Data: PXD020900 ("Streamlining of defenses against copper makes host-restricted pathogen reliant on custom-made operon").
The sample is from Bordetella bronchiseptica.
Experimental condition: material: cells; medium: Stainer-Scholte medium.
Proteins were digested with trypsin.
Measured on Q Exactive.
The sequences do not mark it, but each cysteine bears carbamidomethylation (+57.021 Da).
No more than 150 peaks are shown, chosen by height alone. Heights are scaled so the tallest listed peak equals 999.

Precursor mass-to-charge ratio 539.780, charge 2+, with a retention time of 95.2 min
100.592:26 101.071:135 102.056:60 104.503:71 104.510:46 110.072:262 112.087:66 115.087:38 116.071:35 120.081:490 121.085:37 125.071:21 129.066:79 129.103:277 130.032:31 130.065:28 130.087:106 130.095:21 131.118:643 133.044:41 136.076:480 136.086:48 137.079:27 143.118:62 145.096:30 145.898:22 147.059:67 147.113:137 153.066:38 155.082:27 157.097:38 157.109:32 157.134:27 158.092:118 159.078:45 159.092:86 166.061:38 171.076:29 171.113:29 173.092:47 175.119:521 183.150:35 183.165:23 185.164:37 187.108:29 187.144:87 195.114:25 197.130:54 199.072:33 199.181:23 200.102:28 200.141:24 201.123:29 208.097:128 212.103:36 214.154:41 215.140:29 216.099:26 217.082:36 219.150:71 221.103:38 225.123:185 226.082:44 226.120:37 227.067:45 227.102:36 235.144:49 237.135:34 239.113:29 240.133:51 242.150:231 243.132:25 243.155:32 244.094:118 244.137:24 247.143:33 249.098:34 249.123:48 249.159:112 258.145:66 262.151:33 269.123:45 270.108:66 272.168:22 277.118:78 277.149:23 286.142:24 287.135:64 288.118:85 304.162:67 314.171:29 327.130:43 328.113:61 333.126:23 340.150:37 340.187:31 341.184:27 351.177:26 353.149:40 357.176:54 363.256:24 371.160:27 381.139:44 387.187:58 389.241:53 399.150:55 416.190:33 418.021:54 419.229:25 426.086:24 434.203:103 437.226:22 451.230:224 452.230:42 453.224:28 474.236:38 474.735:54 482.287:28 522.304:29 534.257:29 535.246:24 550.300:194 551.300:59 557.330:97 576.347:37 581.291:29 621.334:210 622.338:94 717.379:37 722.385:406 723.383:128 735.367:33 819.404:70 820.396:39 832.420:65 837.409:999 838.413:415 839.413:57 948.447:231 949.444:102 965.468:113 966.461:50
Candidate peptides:
- LQDTAVFER	very strong, 99%
Modifications: none
Chemical formula: C47H75N13O16
Explained intensity: 55%
Bond coverage: 8 of 8
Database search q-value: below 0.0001
Protein match: N-acetyl-gamma-glutamyl-phosphate reductase (argC, Q7WFC5)
Protein positions: 110-118
Organism: Bordetella bronchiseptica
Precursor neutral mass: 1077.545 Da
Fragment ions: 837.409 = y7; 175.119 = y1; 120.081 = imm. F; 838.413 = y7 isotope; 722.385 = y6; 948.447 = y8-17; 242.150 = b2; 451.230 = y3; 621.334 = y5; 550.300 = y4; 225.123 = b2-17; 101.071 = imm. Q; 723.383 = y6 isotope; 244.094 = int(QD); 158.092 = y1-17; 965.468 = y8; 434.203 = y3-17; 949.444 = y8-17 isotope; 622.338 = y5 isotope; 288.118 = int(DTA); 277.118 = int(FE); 219.150 = int(VF-28); 819.404 = y7-18; 304.162 = y2; 270.108 = int(DTA-18); 112.087 = imm. R-17; 287.135 = y2-17; 143.118 = int(AV-28); 102.056 = imm. E; 551.300 = y4 isotope; 387.187 = int(DTAV); 839.413 = y7 2nd isotope; 357.176 = b3; 249.123 = int(FE-28); 173.092 = int(TA); 452.230 = y3 isotope; 214.154 = a2; 474.236 = y8-18^2+; 121.085 = imm. F isotope; 340.150 = b3-17; 217.082 = int(DT); 199.072 = int(DT-18); 247.143 = int(VF); 243.155 = b2 isotope; 157.109 = y1-18; 145.096 = int(TA-28); 171.113 = int(AV); 155.082 = int(TA-18); 216.099 = int(QD-28); 419.229 = int(TAVF)